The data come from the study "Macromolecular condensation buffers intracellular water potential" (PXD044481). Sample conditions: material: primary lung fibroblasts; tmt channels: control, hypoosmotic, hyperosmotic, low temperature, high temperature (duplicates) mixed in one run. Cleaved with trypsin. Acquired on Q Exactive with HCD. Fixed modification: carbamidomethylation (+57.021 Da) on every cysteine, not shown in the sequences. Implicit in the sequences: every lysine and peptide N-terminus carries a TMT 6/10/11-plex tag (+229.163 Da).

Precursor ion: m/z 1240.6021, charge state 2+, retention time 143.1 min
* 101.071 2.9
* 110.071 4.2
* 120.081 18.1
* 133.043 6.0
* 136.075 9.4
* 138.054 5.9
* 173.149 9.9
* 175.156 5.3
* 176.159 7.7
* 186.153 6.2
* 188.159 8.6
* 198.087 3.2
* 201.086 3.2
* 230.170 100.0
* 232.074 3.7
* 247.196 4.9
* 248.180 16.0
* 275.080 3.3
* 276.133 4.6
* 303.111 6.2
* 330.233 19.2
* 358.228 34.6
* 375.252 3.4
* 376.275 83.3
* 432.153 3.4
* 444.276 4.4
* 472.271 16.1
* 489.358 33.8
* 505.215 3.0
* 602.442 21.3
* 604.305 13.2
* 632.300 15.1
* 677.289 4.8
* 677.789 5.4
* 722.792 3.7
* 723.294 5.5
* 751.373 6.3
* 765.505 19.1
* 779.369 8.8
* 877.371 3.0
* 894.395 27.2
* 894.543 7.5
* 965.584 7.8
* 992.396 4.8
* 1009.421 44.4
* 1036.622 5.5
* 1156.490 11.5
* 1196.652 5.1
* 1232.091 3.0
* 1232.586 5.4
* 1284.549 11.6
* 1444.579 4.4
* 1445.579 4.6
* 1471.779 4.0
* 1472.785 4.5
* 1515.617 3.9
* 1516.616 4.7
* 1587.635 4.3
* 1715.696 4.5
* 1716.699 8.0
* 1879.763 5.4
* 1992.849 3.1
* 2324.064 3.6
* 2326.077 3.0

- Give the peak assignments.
  376.275 [y1 +K], 489.358 [y2 +I], 602.442 [y3 +L], 765.505 [y4 +Y], 894.543 [y5 +E], 965.584 [y6 +A], 1036.622 [y7 +A], 1196.652 [y8 +C], 1471.779 [y10 +FQ], 358.228 [b1 +Q], 472.271 [b2 +N], 632.300 [b3 +C], 779.369 [b4 +F], 894.395 [b5 +D], 1009.421 [b6 +D], 1156.490 [b7 +F], 1284.549 [b8 +Q], 1444.579 [b9 +C], 1515.617 [b10 +A], 1715.696 [b12 +AE], 877.371 [b5-NH3], 992.396 [b6-NH3], 330.233 [a1], 444.276 [a2], 604.305 [a3], 751.373 [a4], 1232.091 [precursor-NH3++], 201.086 [internal AE], 232.074 [internal CA], 275.080 [internal NC], 276.133 [internal FQ], 303.111 [internal CAA], 432.153 [internal CAAE], 101.071 [imm. Q], 120.081 [imm. F], 133.043 [imm. C(cam)], 136.075 [imm. Y], 230.170 [whole tag], 1232.586 [precursor-NH3++ M+1], 1445.579 [b9 M+1], 1472.785 [y10 M+1], 1516.616 [b10 M+1], 1716.699 [b12 M+1]

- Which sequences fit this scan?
  QNCFDDFQCAAEYLIK
Match confidence: 0.99
Not ruled out: none

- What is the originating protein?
  Prolyl endopeptidase (Prep, Q9QUR6), residues 524 to 539.